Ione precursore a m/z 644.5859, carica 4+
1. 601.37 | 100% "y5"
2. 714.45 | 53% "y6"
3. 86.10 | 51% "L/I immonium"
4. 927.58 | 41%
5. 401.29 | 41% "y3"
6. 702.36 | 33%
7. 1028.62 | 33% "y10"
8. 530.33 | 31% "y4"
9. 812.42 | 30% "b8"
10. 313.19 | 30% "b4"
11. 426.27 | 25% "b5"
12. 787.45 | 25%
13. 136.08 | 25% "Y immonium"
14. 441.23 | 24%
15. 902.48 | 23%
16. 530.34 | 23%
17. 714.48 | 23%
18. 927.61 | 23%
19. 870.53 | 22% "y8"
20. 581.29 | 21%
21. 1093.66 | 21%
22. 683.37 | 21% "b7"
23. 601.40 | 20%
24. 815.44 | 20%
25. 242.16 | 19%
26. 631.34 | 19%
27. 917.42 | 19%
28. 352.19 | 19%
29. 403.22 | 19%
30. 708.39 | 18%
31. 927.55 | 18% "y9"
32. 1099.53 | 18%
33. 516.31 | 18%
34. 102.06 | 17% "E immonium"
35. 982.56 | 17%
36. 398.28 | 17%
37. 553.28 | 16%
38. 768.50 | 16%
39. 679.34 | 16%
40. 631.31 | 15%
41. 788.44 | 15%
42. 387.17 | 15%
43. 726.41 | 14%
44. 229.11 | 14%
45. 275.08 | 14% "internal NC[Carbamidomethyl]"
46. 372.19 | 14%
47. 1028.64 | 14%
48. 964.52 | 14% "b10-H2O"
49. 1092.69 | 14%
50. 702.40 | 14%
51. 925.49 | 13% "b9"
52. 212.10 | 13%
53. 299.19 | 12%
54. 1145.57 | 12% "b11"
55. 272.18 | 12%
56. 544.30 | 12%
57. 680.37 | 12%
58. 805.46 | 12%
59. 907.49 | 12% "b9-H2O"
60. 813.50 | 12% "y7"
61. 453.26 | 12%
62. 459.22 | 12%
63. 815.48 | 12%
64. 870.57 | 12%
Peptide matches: {"IGAAIQEELGYNC[Carbamidomethyl]QTGGVIAEILR": "almost certain, 99%"}
Mods: carbamidomethylation on C13
Elemental formula: C111H183N31O37S
Cleavages seen: 14 of 23
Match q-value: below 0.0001
From protein: Nucleolar protein 56 (NOP56, O00567)
Species: Homo sapiens
Measured neutral mass: 2574.314 Da

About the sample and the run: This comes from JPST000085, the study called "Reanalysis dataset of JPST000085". Material from Homo sapiens was analysed. Proteolysis was carried out with trypsin. Acquisition instrument: TripleTOF 5600.